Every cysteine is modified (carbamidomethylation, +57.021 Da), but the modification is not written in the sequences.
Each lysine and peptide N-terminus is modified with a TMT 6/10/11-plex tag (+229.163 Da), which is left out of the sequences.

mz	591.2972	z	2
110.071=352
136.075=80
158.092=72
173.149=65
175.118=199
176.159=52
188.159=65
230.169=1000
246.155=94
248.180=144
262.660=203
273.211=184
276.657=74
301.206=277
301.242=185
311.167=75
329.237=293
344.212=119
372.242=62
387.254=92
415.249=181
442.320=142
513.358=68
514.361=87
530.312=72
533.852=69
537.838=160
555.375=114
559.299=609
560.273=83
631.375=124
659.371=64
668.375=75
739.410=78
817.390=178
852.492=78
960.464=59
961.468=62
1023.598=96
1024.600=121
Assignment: APGGFM[+15.9949]SNR (probable)
Molecular formula: C47[13C]4H81N14[15N]O15S
Calculated mass: 1180.5862 Da
Explained intensity: 44%
From protein: N-terminal kinase-like protein (Scyl1, Q9EQC5)
Residues: 263-271
Residues whose order the peaks leave open: P2-F5, M6-N8
Assignments: 230.169 tag ion, 559.299 p-CH4SO++, 301.206 b1, 175.118 y1, 273.211 a1, 817.390 y8-CH4SO, 631.375 a5, 158.092 y1-NH3, 659.371 b5

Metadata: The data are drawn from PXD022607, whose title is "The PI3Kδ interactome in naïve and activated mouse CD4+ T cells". The sample was obtained from Mus musculus. Sample details: material: CD4+ T cell blasts; extract: streptavidin affinity purification; mixed: p110δ-AviTag vs control pull-down, unstimulated vs TCR-stimulated. Digested with trypsin. Instrument and fragmentation method: Q Exactive Plus, HCD.